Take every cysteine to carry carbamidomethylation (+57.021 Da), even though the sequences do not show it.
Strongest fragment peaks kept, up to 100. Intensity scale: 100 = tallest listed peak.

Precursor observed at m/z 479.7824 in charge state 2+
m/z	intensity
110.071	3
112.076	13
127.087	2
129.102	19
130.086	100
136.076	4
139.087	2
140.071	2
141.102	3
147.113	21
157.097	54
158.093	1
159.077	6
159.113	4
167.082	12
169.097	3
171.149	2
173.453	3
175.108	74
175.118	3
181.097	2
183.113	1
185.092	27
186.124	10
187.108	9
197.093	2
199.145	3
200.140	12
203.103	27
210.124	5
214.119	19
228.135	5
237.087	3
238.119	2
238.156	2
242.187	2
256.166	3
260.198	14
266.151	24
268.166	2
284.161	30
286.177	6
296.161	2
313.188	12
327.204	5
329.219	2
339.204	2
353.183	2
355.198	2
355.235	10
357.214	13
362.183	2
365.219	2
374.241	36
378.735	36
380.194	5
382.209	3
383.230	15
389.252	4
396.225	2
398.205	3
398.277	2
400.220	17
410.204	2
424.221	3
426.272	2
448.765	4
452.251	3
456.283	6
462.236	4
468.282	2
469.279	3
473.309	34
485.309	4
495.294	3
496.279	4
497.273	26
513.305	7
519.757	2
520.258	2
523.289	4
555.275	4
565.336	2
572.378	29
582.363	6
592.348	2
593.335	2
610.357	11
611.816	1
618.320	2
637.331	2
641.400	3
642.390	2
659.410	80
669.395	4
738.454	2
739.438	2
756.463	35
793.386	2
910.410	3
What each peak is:
mz,ion
147.113,y1 +K
260.198,y2 +I
374.241,y3 +N
473.309,y4 +V
572.378,y5 +V
659.410,y6 +S
756.463,y7 +P
378.735,y7^2
203.103,b2 +TT
129.102,y1-18
130.086,y1-17
242.187,y2-18
357.214,y3-17
456.283,y4-17
641.400,y6-18
738.454,y7-18
739.438,y7-17
185.092,b2-18
175.108,a2
159.113,int(SV-28)
169.097,int(SV-18)
171.149,int(VV-28)
186.124,int(VN-28)
187.108,int(SV)
199.145,int(VV)
200.140,int(NI-28)
214.119,int(VN)
228.135,int(NI)
266.151,int(PSV-18)
268.166,int(SVV-18)
284.161,int(PSV)
286.177,int(SVV)
313.188,int(VVN)
327.204,int(VNI)
383.230,int(PSVV)
400.220,int(SVVN)
426.272,int(VVNI)
497.273,int(PSVVN)
610.357,int(PSVVNI)
Candidate: TTPSVVNIK (secure)
Molecular formula: C42H75N11O14
Monoisotopic mass: 957.5495 Da
Error: +0.8 ppm
Matched intensity: 76%
Bond coverage: 7 of 8
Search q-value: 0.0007
Source protein: Chaperone protein DnaK (dnaK, Q8RH05)
Location: 35-43
Protein's organism: Fusobacterium nucleatum
Observed mass: 957.550 Da

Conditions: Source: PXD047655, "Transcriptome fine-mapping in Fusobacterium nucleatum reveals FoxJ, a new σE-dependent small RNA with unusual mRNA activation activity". In terms of species, the sample is from Fusobacterium nucleatum subsp. nucleatum ATCC 23726. The sample: strain: ATCC 23726; material: cells; genome: NZ_CP028109.1. Digestion of the proteins employed trypsin. How were the spectra acquired? On Orbitrap Fusion, using HCD.